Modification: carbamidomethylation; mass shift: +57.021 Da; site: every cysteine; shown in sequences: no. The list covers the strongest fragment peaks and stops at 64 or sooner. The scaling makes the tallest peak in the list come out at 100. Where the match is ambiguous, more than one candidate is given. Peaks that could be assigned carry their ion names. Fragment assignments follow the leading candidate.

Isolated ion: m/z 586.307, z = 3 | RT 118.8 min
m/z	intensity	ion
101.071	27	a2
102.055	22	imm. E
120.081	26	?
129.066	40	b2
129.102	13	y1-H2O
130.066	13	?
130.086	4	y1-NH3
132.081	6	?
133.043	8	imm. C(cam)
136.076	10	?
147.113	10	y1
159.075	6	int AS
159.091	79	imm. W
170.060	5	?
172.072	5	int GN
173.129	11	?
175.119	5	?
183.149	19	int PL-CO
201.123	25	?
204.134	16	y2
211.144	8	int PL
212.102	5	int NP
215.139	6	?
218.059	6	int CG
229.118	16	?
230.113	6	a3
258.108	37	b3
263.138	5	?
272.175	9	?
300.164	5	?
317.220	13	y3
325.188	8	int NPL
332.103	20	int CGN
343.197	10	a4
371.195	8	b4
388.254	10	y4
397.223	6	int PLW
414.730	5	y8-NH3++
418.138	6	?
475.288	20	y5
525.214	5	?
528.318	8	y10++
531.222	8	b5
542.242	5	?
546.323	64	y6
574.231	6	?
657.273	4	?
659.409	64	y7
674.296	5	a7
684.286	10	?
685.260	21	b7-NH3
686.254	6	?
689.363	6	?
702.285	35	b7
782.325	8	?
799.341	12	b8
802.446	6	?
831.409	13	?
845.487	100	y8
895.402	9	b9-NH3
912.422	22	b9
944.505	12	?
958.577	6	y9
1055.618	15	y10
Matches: {"GAEICGNPLWLASALGK": 0.99}
Calculated monoisotopic mass: 1755.8978 Da; Explained intensity: 77%; Backbone bonds with an ion: 14 of 16; Measured neutral mass: 1755.899 Da; Order not shown by the fragments: G1-A2, G6-N7

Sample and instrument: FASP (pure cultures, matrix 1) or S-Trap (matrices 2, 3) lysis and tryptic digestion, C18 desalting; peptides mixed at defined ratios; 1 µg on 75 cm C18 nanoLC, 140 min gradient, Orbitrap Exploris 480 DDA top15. The proteins had been digested by trypsin. Run on Orbitrap Exploris 480, fragmented with HCD.